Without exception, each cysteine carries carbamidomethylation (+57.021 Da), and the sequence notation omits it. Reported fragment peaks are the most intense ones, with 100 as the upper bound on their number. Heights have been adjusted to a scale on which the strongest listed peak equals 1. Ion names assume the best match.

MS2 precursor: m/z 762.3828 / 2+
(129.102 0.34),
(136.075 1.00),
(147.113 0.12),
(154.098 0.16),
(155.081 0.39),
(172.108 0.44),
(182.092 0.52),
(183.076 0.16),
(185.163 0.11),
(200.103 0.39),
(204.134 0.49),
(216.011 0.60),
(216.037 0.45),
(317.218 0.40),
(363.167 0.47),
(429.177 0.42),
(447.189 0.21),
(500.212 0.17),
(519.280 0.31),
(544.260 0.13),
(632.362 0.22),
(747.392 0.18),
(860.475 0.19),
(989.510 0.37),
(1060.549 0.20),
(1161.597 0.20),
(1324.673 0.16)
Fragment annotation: 147.113 is y1+, 204.134 is y2+, 317.218 is y3+, 519.280 is y5+, 632.362 is y6+, 747.392 is y7+, 860.475 is y8+, 989.510 is y9+, 1060.549 is y10+, 1161.597 is y11+, 1324.673 is y12+, 200.103 is b2+, 363.167 is b3+, 129.102 is y1-H2O+, 182.092 is b2-H2O+, 183.076 is b2-NH3+, 447.189 is b4-NH3+, 172.108 is a2+, 136.075 is Y immonium
Possible identities:
1. QAYTAELDLSDIGK, probability 0.99
PTMs: none; Molecular formula: C66H106N16O25; Calculated mass: 1522.7515 Da; Precursor mass error: -0.3 ppm; Taxon: Streptococcus mutans; Precursor neutral mass: 1522.751 Da

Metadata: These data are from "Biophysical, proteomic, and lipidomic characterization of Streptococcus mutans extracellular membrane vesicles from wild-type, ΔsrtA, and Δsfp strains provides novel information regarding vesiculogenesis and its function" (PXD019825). The sample was obtained from Streptococcus mutans serotype C. Sample conditions: material: cytoplasmic membrane; medium: Terleckyj defined medium; genotype: sfp deletion. The enzyme used for digestion was trypsin. The instrument was Q Exactive HF.